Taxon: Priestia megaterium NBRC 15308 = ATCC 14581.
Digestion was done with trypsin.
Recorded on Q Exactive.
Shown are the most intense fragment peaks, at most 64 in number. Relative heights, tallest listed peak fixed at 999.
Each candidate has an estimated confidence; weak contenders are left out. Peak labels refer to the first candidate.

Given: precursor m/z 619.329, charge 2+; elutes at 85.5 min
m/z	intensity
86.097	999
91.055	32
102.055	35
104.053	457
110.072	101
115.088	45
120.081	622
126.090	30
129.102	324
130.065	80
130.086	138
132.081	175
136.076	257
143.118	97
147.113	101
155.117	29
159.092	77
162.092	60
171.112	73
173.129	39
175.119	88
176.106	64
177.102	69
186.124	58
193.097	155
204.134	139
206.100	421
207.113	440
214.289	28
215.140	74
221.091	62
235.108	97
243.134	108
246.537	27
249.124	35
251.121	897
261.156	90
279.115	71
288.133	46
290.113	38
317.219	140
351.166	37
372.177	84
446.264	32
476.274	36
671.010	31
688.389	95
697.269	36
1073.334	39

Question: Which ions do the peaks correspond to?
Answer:
86.10: immonium L/I
102.06: immonium E
104.05: immonium M
120.08: immonium F
129.10: y1-H2O
130.09: y1-NH3
143.12: int. GI-CO
147.11: y1
171.11: int. GI
186.12: y2-H2O
204.13: y2
215.14: int. IE-CO
243.13: int. IE
249.12: int. FT
251.12: a2
279.12: b2
317.22: y3
372.18: int. IEE
446.26: y4
688.39: y6

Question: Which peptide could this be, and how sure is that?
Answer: MFTGIIEEIGK
Estimated probability: 0.99

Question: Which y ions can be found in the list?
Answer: y1, y2, y3, y4 and y6.

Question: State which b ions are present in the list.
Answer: b2.